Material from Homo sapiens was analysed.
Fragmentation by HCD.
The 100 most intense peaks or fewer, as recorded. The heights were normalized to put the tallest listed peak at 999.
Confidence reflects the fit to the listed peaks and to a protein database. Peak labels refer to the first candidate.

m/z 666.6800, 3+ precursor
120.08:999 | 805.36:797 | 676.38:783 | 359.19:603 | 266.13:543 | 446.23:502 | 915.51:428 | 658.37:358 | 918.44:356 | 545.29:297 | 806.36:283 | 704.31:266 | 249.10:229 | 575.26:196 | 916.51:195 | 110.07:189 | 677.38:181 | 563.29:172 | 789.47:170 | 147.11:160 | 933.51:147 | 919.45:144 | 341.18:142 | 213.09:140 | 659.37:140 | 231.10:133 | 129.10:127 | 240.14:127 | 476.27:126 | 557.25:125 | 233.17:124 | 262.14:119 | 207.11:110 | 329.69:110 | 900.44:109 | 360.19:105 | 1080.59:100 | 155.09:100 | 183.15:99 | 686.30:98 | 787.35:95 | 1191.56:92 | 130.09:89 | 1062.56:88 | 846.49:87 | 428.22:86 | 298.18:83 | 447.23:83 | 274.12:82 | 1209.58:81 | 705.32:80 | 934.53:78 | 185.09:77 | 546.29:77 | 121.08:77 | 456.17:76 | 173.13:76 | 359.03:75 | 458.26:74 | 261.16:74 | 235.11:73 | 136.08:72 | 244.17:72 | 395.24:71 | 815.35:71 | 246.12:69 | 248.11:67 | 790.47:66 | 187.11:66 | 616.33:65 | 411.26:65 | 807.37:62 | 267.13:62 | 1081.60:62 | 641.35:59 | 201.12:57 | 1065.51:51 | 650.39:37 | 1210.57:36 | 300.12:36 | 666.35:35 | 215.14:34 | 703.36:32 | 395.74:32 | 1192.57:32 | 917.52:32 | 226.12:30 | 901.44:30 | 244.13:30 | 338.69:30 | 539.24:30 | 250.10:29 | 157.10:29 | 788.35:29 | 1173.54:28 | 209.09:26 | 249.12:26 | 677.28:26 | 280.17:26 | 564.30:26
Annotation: 147.11: y(1) +K, 262.14: y(2) +D, 359.19: y(3) +P, 446.23: y(4) +S, 704.31: y(6) +EE, 805.36: y(7) +T, 918.44: y(8) +L, 1065.51: y(9) +F, 1209.58: y(11) +GS, 266.13: b(2) +HQ, 476.27: b(4) +PI, 563.29: b(5) +S, 676.38: b(6) +L, 338.69: b(6)++, 789.47: b(7) +L, 395.24: b(7)++, 846.49: b(8) +G, 933.51: b(9) +S, 1080.59: b(10) +F, 129.10: y(1)-H2O, 130.09: y(1)-NH3, 244.13: y(2)-H2O, 341.18: y(3)-H2O, 428.22: y(4)-H2O, 557.25: y(5)-H2O, 686.30: y(6)-H2O, 787.35: y(7)-H2O, 900.44: y(8)-H2O, 1191.56: y(11)-H2O, 248.11: b(2)-H2O, 249.10: b(2)-NH3, 545.29: b(5)-H2O, 658.37: b(6)-H2O, 329.69: b(6)-H2O++, 915.51: b(9)-H2O, 157.10: internal SP-CO, 173.13: internal IS-CO, 185.09: internal SP, 201.12: internal IS, 207.11: internal SF-CO, 213.09: internal PD, 215.14: internal LT, 226.12: internal QP, 231.10: internal TE, 233.17: internal FL-CO, 235.11: internal SF, 261.16: internal FL, 280.17: internal PIS-H2O, 298.18: internal PIS, 300.12: internal SPD, 411.26: internal PISL, 110.07: imm(H), 120.08: imm(F), 121.08: imm(F) 13C, 250.10: b(2)-NH3 13C, 267.13: b(2) 13C, 360.19: y(3) 13C, 395.74: b(7)++ 13C, 447.23: y(4) 13C, 546.29: b(5)-H2O 13C, 564.30: b(5) 13C, 677.38: b(6) 13C, 705.32: y(6) 13C, 790.47: b(7) 13C, 806.36: y(7) 13C, 807.37: y(7) 13C2, 901.44: y(8)-H2O 13C, 916.51: b(9)-H2O 13C, 917.52: b(9)-H2O 13C2, 919.45: y(8) 13C, 1081.60: b(10) 13C, 1192.57: y(11)-H2O 13C, 1210.57: y(11) 13C
Top hit: HQPISLLGSFLTEESPDK (confidence 99%)
Elemental formula: C89H140N22O30
Precursor neutral mass: 1997.018 Da